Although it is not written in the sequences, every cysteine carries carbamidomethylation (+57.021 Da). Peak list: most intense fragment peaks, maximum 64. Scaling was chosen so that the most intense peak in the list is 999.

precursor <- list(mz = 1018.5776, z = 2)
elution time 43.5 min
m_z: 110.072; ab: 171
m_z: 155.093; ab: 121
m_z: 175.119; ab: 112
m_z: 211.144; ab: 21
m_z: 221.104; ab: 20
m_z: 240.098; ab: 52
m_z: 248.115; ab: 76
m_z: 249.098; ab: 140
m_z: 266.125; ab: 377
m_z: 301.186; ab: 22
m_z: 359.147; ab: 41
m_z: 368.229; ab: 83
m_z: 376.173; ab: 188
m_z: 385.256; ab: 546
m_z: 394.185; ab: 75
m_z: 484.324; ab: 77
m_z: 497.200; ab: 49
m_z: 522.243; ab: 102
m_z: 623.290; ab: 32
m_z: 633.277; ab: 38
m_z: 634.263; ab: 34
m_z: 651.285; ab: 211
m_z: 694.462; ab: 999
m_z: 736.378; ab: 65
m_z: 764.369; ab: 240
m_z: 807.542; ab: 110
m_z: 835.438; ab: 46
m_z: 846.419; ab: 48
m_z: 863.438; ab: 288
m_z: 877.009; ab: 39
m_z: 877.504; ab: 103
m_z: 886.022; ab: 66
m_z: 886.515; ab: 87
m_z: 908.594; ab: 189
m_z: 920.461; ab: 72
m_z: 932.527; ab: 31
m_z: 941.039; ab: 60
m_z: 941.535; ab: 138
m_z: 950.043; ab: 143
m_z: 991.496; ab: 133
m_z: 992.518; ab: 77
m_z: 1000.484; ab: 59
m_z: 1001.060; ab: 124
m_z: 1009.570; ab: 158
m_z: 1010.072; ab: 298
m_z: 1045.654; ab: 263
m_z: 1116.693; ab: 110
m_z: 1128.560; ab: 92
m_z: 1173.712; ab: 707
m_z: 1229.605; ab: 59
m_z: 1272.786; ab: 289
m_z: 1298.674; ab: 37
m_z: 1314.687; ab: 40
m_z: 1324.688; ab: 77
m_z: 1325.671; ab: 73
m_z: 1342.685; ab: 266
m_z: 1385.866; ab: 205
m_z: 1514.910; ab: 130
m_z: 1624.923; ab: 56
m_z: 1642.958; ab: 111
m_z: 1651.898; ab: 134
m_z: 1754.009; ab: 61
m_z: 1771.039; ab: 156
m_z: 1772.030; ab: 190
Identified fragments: 175.119 (y1); 385.256 (y3); 484.324 (y4); 694.462 (y6); 807.542 (y7); 908.594 (y8); 1045.654 (y9); 1116.693 (y10); 1173.712 (y11); 1272.786 (y12); 1385.866 (y13); 1514.910 (y14); 1642.958 (y15); 1771.039 (y16); 886.022 (y16++); 950.043 (y17++); 266.125 (b2); 394.185 (b3); 522.243 (b4); 651.285 (b5); 764.369 (b6); 863.438 (b7); 920.461 (b8); 991.496 (b9); 1128.560 (b10); 1229.605 (b11); 1342.685 (b12); 1651.898 (b15); 368.229 (y3-NH3); 1754.009 (y16-NH3); 877.009 (y16-H2O++); 877.504 (y16-NH3++); 941.039 (y17-H2O++); 941.535 (y17-NH3++); 248.115 (b2-H2O); 249.098 (b2-NH3); 376.173 (b3-H2O); 633.277 (b5-H2O); 634.263 (b5-NH3); 846.419 (b7-NH3); 1324.688 (b12-H2O); 1325.671 (b12-NH3); 623.290 (a5); 736.378 (a6); 835.438 (a7); 1314.687 (a12); 1009.570 (p-H2O++); 211.144 (internal IP); 110.072 (imm H); 1010.072 (p-H2O++ M+1); 1772.030 (y16 M+1)
Candidates, best first: {"HQQQELVGAHTIPLVPLR": "99%"}
Modified residues: none
Molecular formula: C91H150N28O25
Cleavages seen: 15 of 17
Protein match: Protein FAM43A (FAM43A, Q8N2R8)
Location: 210-227
Precursor neutral mass: 2035.141 Da
Order not shown by the fragments: P13-L14, P16-L17

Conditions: The sample comes from Homo sapiens. Digested with trypsin. Ion dissociation was performed by HCD.